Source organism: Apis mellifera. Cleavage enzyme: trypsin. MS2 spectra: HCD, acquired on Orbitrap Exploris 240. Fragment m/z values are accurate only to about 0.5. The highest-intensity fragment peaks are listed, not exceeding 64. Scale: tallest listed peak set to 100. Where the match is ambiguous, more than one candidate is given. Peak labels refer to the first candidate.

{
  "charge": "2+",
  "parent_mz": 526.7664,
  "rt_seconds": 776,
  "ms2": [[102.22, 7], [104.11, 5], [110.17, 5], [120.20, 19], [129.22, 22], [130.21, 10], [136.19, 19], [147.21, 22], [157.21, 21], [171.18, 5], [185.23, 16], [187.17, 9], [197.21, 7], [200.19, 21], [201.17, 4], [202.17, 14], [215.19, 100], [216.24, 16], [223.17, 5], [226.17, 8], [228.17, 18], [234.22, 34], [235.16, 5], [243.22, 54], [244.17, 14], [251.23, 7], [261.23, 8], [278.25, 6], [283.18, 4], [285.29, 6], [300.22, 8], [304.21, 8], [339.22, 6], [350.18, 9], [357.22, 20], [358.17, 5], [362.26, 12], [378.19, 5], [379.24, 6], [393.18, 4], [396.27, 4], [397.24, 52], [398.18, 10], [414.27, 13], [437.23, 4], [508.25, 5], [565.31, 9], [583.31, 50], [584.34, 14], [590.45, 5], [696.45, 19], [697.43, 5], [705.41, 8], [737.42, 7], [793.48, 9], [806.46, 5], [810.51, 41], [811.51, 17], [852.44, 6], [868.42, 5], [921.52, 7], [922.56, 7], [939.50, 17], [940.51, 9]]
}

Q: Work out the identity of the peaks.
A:
147.21  y1
234.22  y2
397.24  y3
583.31  y5
696.45  y6
810.51  y7
939.50  y8
243.22  b2
357.22  b3
129.22  y1-H2O
379.24  y3-H2O
508.25  y4-H2O
565.31  y5-H2O
793.48  y7-NH3
921.52  y8-H2O
226.17  b2-NH3
339.22  b3-H2O
215.19  a2
136.19  imm. Y
358.17  b3 isotope
398.18  y3 isotope
584.34  y5 isotope
697.43  y6 isotope
811.51  y7 isotope
940.51  y8 isotope

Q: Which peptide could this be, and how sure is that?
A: LENLGEYSK
Estimated confidence: 99%

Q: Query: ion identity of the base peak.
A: The ion observed at m/z 215.19 is a2. It represents the first 2 residues (LE), charge 1+, minus CO.